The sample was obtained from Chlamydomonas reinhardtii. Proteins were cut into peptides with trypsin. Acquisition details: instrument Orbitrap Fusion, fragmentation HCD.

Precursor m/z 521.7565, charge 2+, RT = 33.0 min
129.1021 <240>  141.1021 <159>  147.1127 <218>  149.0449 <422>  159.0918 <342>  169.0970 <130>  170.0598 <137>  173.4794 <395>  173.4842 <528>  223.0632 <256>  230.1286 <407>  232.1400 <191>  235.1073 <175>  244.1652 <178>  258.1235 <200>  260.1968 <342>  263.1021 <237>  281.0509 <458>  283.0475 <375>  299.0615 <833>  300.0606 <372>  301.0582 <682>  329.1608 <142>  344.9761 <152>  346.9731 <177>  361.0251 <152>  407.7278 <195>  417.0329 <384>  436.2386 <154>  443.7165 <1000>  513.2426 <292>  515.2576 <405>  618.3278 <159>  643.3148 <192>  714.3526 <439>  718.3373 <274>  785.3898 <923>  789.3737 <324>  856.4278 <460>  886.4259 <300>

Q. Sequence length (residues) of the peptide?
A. 10 residues.

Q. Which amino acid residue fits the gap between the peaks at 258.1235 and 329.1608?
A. The interval measures 71.0373 and matches alanine (A), residue mass 71.0371.

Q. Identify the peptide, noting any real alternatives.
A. WAAAQGPEGR - 0.99

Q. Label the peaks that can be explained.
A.
* 232.1400 = y2
* 515.2576 = y5
* 643.3148 = y6
* 714.3526 = y7
* 785.3898 = y8
* 856.4278 = y9
* 258.1235 = b2
* 329.1608 = b3
* 230.1286 = a2
* 513.2426 = precursor-NH3++
* 159.0918 = imm W

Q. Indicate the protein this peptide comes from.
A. enoyl-[acyl-carrier-protein] reductase (CHLRE_01g035350v5, A0A2K3E708), residues 282 to 291.

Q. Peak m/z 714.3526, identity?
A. The peak at m/z 714.3526 is the ion y7, which here means the last 7 residues (AQGPEGR), charge 1+.

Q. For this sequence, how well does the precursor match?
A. The calculated m/z comes out at 521.7569, for an error of -0.7 ppm.